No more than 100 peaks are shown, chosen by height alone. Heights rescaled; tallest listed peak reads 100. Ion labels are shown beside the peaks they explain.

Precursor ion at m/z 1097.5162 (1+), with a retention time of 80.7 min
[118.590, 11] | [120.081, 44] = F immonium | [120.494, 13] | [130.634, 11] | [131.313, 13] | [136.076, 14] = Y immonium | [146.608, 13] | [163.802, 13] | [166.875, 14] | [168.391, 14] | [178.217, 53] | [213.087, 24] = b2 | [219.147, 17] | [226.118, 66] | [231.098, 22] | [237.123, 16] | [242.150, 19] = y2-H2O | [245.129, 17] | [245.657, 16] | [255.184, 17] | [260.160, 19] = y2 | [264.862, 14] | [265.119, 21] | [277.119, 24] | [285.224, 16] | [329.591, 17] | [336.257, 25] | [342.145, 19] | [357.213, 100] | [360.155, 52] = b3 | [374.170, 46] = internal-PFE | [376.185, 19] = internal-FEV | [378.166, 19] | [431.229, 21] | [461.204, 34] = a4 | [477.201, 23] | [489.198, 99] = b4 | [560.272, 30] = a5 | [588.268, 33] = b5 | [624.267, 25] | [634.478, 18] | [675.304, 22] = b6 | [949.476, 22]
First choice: DPFEVSYQI (prob. 99%)
PTMs: none; Precursor error: +1.1 ppm; Intensity explained: 40%; Bond coverage: 6 of 8

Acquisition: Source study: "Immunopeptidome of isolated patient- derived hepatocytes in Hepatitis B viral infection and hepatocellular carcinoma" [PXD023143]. The material is from Homo sapiens. Conditions of this sample: extract: HLA-I bound peptides (immunoprecipitation). Digestion enzyme: none used. Mass spectrometer Orbitrap Fusion Lumos, fragmentation HCD.